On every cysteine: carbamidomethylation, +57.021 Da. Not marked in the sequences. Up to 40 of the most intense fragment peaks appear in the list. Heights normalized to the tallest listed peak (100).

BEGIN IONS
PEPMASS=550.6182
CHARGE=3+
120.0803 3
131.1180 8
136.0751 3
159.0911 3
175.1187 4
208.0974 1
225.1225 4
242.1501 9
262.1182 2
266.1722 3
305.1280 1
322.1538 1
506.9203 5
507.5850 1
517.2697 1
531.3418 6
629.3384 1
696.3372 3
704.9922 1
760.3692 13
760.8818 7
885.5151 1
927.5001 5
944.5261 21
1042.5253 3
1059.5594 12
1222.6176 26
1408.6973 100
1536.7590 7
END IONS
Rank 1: LQWYDQAVDSLRR [secure, 99%]
Elemental formula: C73H112N22O22; Monoisotopic mass: 1648.8322 Da; Matched intensity: 87%; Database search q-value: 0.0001; Source protein: Gamma-soluble NSF attachment protein (LOC113506608, A0A7E5WWM3); Residues: 166-178; Protein's organism: Trichoplusia ni; Measured neutral mass: 1648.833 Da; Residues whose order the peaks leave open: Q6-D9, S10-R12
Assigned peaks:
| m/z | ion |
|---|---|
| 175.1187 | y1 +R |
| 531.3418 | y4 +SLR |
| 266.1722 | y4(2+) |
| 944.5261 | y8 |
| 1059.5594 | y9 +D |
| 1222.6176 | y10 +Y |
| 1408.6973 | y11 +W |
| 1536.7590 | y12 +Q |
| 242.1501 | b2 +LQ |
| 629.3384 | y5-NH3 |
| 927.5001 | y8-NH3 |
| 1042.5253 | y9-NH3 |
| 696.3372 | y11-NH3(2+) |
| 760.3692 | y12-NH3(2+) |
| 225.1225 | b2-NH3 |
| 136.0751 | immonium Y |
| 159.0911 | immonium W |

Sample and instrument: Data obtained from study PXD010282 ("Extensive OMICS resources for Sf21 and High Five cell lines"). Organisms in this study: Spodoptera frugiperda and Trichoplusia ni. The digestion used trypsin. Fragment peaks have been charge-reduced to 1+ wherever their charge could be determined.